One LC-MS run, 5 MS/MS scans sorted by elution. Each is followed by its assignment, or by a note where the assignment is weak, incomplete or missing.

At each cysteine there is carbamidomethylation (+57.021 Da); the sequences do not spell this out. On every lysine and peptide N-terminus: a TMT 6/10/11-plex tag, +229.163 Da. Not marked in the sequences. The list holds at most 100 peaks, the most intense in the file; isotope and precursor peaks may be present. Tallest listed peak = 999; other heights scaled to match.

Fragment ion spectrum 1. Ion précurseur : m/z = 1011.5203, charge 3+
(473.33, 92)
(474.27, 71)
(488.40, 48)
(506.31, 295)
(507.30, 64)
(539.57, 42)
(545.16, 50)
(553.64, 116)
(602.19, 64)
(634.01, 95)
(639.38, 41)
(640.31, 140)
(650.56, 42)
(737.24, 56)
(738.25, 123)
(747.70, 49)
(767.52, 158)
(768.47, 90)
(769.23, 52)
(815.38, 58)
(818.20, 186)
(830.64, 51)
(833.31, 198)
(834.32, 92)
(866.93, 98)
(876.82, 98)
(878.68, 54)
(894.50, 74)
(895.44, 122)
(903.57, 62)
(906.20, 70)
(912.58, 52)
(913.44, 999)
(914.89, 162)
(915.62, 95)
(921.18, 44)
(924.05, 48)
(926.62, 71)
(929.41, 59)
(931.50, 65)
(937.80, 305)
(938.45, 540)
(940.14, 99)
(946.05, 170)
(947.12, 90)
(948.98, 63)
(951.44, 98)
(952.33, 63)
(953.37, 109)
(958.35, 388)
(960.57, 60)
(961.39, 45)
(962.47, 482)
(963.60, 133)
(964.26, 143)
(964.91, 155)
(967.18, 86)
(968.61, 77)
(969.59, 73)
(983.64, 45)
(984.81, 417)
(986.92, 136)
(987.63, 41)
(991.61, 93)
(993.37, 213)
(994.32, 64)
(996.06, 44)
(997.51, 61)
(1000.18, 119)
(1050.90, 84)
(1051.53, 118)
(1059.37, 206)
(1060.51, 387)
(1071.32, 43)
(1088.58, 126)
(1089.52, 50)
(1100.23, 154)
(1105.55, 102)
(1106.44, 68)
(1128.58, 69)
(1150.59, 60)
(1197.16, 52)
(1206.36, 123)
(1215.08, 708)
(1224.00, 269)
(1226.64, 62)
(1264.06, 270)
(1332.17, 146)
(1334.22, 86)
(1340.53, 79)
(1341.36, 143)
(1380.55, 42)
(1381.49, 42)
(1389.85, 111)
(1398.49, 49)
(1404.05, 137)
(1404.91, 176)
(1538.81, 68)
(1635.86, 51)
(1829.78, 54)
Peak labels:
* 506.31 = y4+
* 507.30 = y4+ isotope
* 553.64 = b8++
* 639.38 = b3+
* 650.56 = b10++
* 767.52 = b5+
* 768.47 = b5+ isotope
* 815.38 = y7-H2O+
* 818.20 = y15-H3PO4++ or y14++
* 833.31 = y7+
* 834.32 = y7+ isotope
* 866.93 = y15++
* 894.50 = b15-H2O++
* 903.57 = b15++
* 915.62 = y16++
* 938.45 = b16-H3PO4++
* 953.37 = b24+++
* 962.47 = y8+
* 963.60 = y8+ isotope
* 964.26 = y17++
* 986.92 = b16++ or b17-H3PO4++
* 1088.58 = b8-NH3+
* 1089.52 = b8-NH3+ isotope
* 1100.23 = b18++
* 1105.55 = b8+
* 1106.44 = b8+ isotope
* 1128.58 = y10-H3PO4+
* 1150.59 = b20-H3PO4++
* 1215.08 = b21-H3PO4++
* 1226.64 = y10+
* 1264.06 = b21++
* 1332.17 = b23-H3PO4++
* 1538.81 = y13+
* 1635.86 = y14+
* 1829.78 = y16+
Putative IDs:
1) RRPGAQPLPPPPPSQS(+79.97)PEPTEPHPR selected as M+1 - 0.90
2) RRPGAQPLPPPPPS(+79.97)QSPEPTEPHPR selected as M+1 - 0.05
The fragments leave the site open.
Modifications: phosphorylation on S16
Matched intensity: 40%
Precursor neutral mass: 3031.539 Da (M+1 peak)

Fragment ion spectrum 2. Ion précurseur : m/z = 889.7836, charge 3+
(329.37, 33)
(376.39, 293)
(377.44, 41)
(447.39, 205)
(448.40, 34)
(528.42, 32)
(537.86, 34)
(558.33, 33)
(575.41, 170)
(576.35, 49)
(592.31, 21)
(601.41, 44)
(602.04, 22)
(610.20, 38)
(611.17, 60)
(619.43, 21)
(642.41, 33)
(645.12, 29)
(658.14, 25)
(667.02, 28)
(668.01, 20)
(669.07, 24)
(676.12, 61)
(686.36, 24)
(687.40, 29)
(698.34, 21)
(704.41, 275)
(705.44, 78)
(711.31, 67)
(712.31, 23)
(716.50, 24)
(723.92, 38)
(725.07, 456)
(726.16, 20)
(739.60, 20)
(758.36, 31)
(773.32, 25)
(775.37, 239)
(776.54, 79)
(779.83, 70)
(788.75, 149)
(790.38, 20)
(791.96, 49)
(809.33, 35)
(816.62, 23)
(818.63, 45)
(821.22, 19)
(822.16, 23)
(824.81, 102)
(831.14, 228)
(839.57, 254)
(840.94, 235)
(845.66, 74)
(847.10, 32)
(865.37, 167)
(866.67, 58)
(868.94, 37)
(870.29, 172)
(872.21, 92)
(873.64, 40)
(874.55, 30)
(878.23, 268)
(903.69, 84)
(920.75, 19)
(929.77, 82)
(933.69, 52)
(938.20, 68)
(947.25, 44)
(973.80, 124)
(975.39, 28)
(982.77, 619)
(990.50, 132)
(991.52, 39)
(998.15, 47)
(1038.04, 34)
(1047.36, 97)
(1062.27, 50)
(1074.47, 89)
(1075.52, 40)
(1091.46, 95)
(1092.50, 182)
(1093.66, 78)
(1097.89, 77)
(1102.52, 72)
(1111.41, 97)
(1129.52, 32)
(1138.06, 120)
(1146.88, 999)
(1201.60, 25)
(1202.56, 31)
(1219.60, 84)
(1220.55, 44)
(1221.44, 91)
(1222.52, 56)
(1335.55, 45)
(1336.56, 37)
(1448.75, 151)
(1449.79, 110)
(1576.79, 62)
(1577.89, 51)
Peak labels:
* 329.37 = b1+
* 376.39 = y1+
* 377.44 = y1+ isotope
* 447.39 = y2+
* 448.40 = y2+ isotope
* 528.42 = b3+
* 558.33 = y3-NH3+
* 575.41 = y3+
* 576.35 = y3+ isotope
* 619.43 = b10-H3PO4++
* 642.41 = b4+
* 667.02 = y10++
* 686.36 = y4-H2O+
* 687.40 = y4-NH3+
* 704.41 = y4+
* 705.44 = y4+ isotope
* 711.31 = b5-H3PO4+
* 712.31 = b5-H3PO4+ isotope
* 723.92 = y11++
* 725.07 = b11++
* 775.37 = y5+
* 776.54 = y5+ isotope
* 788.75 = y12++ or b12++
* 809.33 = b5+
* 839.57 = b13++
* 903.69 = y6+
* 929.77 = y15++
* 933.69 = b16-H3PO4++
* 982.77 = b16++
* 990.50 = y7+
* 991.52 = y7+ isotope
* 998.15 = b17-H3PO4++
* 1047.36 = b17++
* 1074.47 = b8-H2O+ or y8-NH3+
* 1091.46 = y8+
* 1092.50 = b8+
* 1093.66 = b8+ isotope
* 1111.41 = b18++
* 1146.88 = b19++
* 1201.60 = y9-H2O+
* 1219.60 = y9+
* 1220.55 = y9+ isotope
* 1221.44 = b9+
* 1222.52 = b9+ isotope
* 1335.55 = b10+
* 1336.56 = b10+ isotope
* 1448.75 = b11+
* 1449.79 = b11+ isotope
* 1576.79 = b12+
* 1577.89 = b12+ isotope
Putative IDs:
1) VAQNS(+79.97)PSVENIQTSQAEQAK - 0.95
Modifications: phosphorylation on S5
Matched intensity: 67%
Precursor neutral mass: 2666.329 Da

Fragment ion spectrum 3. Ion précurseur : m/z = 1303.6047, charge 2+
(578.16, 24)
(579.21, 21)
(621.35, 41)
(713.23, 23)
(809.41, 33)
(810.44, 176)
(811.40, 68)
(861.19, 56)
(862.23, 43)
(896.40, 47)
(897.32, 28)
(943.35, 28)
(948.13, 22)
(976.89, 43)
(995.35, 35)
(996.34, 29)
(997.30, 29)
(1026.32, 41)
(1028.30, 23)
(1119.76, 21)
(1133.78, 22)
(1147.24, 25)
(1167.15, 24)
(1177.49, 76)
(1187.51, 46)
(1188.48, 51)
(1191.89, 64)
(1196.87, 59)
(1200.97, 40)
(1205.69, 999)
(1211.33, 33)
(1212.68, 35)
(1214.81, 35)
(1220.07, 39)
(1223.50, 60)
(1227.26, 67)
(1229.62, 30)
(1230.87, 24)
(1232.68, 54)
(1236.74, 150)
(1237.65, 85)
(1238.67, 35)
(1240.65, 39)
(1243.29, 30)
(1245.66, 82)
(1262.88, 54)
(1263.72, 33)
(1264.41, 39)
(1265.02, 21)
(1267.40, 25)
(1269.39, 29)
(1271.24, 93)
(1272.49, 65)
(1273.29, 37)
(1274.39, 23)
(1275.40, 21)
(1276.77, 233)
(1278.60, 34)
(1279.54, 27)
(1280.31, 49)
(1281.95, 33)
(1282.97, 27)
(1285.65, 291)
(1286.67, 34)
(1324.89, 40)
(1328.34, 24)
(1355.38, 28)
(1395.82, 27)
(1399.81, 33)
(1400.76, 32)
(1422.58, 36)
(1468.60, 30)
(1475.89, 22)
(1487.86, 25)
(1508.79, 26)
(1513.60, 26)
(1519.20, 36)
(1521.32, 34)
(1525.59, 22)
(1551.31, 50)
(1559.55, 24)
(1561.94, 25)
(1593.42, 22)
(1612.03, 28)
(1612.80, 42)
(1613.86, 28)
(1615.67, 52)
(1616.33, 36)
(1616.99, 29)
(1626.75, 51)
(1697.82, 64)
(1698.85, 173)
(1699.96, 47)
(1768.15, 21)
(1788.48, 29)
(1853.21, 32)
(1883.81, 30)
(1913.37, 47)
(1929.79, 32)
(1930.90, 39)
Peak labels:
* 621.35 = y4+
* 809.41 = y6+
* 810.44 = b5-H3PO4+
* 811.40 = b5-H3PO4+ isotope
* 896.40 = y7+
* 897.32 = y7+ isotope
* 1188.48 = b8-H2O+
* 1276.77 = b9-NH3+
* 1399.81 = y12+
* 1400.76 = y12+ isotope
* 1697.82 = y15+
* 1698.85 = b14-H3PO4+
* 1699.96 = b14-H3PO4+ isotope
* 1883.81 = b15+
* 1929.79 = y17-H3PO4+
* 1930.90 = y17-H3PO4+ isotope
Putative IDs:
1) SFNYS(+79.97)PNSSTSEVSSTSASK selected as M+1 - 0.80
Precursor neutral mass: 2605.195 Da (M+1 peak)

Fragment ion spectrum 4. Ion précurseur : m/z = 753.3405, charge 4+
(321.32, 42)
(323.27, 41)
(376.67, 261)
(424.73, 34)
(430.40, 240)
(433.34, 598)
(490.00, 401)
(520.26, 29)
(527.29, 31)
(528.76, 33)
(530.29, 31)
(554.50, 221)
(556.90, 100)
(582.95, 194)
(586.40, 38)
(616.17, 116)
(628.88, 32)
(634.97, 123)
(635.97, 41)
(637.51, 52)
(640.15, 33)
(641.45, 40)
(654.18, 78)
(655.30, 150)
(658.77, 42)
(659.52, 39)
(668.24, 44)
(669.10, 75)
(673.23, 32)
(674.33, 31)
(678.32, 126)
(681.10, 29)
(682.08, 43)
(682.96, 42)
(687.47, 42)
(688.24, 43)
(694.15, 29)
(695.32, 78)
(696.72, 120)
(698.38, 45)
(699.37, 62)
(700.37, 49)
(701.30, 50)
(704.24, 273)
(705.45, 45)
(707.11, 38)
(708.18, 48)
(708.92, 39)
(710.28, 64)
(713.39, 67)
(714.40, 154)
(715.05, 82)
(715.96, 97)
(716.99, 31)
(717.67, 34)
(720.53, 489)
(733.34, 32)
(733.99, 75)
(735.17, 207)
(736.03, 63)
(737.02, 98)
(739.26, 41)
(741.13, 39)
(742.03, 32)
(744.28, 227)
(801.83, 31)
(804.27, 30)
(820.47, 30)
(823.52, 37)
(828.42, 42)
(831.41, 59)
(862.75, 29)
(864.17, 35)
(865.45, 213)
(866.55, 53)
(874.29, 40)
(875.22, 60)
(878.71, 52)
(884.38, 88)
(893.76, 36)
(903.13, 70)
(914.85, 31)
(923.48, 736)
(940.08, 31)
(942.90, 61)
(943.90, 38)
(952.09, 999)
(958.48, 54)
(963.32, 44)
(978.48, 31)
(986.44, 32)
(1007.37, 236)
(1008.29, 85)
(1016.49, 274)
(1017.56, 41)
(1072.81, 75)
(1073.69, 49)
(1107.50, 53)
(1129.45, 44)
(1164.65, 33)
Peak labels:
* 430.40 = b2+
* 433.34 = b6++
* 490.00 = b7++
* 527.29 = b3+
* 554.50 = b8++ or y14+++
* 582.95 = y10-H3PO4++ or b9++
* 616.17 = y16+++
* 634.97 = y17+++
* 655.30 = y5-H2O+
* 673.23 = y5+
* 678.32 = y18+++
* 715.96 = y19+++
* 865.45 = b6+
* 866.55 = b6+ isotope
* 923.48 = y16++
* 952.09 = y17++
* 1007.37 = y18-H2O++
* 1016.49 = y18++
* 1164.65 = b9+
Putative IDs:
1) SLPPQLLEGPSSPSQT(+79.97)PSSHDS(+79.97)DTR selected as M+1 - 0.25
2) SLPPQLLEGPSS(+79.97)PSQTPSSHDS(+79.97)DTR selected as M+1 - 0.15
3) SLPPQLLEGPSSPSQT(+79.97)PSSHDSDT(+79.97)R selected as M+1 - 0.05
4) SLPPQLLEGPSSPSQTPS(+79.97)SHDS(+79.97)DTR selected as M+1 - 0.05
The fragments leave the site open.
Precursor neutral mass: 3009.333 Da (M+1 peak)

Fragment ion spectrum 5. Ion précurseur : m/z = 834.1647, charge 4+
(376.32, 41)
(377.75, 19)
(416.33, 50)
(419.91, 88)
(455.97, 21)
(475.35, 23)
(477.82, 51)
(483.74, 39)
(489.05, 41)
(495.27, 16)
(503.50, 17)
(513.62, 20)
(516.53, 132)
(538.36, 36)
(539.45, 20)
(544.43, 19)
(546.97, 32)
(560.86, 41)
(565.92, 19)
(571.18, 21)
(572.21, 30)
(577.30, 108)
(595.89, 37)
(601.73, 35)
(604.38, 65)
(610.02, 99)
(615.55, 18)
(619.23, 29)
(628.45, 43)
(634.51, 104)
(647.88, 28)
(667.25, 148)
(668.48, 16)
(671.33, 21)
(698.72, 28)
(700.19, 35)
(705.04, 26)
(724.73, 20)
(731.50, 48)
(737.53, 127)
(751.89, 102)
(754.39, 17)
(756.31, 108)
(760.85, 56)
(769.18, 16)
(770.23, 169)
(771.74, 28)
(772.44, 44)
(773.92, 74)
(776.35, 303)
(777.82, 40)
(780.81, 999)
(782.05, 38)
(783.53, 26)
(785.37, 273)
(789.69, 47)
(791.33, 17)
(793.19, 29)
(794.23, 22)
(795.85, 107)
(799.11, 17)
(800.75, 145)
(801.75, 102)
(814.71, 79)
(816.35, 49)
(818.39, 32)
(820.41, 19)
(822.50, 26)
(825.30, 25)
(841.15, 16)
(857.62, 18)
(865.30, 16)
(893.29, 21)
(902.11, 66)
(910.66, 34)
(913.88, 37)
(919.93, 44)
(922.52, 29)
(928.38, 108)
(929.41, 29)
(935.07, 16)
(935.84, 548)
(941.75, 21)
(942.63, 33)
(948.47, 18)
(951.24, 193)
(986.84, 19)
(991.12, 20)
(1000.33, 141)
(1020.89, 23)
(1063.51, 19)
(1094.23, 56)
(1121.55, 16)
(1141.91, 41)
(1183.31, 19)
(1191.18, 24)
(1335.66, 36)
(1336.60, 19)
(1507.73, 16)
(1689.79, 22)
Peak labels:
* 376.32 = y1+
* 416.33 = b2+
* 419.91 = y5++
* 475.35 = y2+
* 546.97 = y7++
* 604.38 = y3+
* 634.51 = y13-H3PO4+++
* 647.88 = b12-H3PO4++
* 667.25 = y13+++
* 671.33 = b5+
* 770.23 = y16+++
* 772.44 = b6+
* 928.38 = b8-H3PO4+
* 929.41 = b8-H3PO4+ isotope
* 951.24 = y13-H3PO4++
* 1000.33 = y13++
* 1335.66 = b11+
* 1336.60 = b11+ isotope
* 1507.73 = b13+
* 1689.79 = b15-H3PO4+
Putative IDs:
1) SVPGTTSS(+79.97)PLVGDIS(+79.97)PKSS(+79.97)PHEVK - 0.65
2) SVPGTTS(+79.97)SPLVGDIS(+79.97)PKSS(+79.97)PHEVK - 0.15
3) SVPGTTSS(+79.97)PLVGDIS(+79.97)PKS(+79.97)SPHEVK - 0.05
The fragments leave the site open.
Precursor neutral mass: 3332.630 Da

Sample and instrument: Species of origin: Homo sapiens. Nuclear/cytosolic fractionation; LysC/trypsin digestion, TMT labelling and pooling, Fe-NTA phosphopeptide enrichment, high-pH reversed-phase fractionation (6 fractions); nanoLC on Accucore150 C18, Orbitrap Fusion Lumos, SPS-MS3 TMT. Sample details: strain: HEK293T; material: cells; extract: phosphopeptide enrichment (Fe-NTA); fraction: 5. Digested with trypsin. Run on Orbitrap Fusion Lumos, fragmented with CID. Expect fragment mass errors of up to 0.5 m/z.